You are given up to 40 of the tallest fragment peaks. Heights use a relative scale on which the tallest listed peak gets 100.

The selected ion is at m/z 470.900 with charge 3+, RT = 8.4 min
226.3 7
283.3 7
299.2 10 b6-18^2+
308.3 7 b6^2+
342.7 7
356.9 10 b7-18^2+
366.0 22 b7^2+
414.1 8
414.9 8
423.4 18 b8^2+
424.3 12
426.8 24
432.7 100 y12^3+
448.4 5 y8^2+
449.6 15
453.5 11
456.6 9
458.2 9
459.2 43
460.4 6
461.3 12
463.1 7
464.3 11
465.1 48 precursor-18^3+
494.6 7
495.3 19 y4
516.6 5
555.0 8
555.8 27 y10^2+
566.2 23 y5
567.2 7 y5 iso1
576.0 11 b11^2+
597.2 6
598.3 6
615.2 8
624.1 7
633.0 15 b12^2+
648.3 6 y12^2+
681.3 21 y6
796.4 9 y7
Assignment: N[Deamidated]GKSKVDDAAYNK [near certain, 98%]
Modifications: deamidation on N1 | Molecular formula: C59H95N17O23 | Calculated mass: 1409.6787 Da | Matched intensity: 59% | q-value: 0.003 | Species: Lactiplantibacillus plantarum | Observed mass: 1409.678 Da | Residues whose order the peaks leave open: G2-K3, S4-K5, A10-Y11

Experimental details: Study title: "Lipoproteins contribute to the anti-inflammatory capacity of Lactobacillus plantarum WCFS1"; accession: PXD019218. This sample is of Lactiplantibacillus plantarum WCFS1 origin. Conditions of this sample: strain: WCFS1; material: culture supernatant proteins; medium: chemically defined medium; extract: TCA precipitation, SDS-PAGE gel slices; genotype: lgt deletion mutant; fraction: gel slice 5. The protease used was trypsin. For these measurements the instrument was LTQ Orbitrap and fragmentation was done by CID. MS2 resolution: low (0.5 m/z tolerance).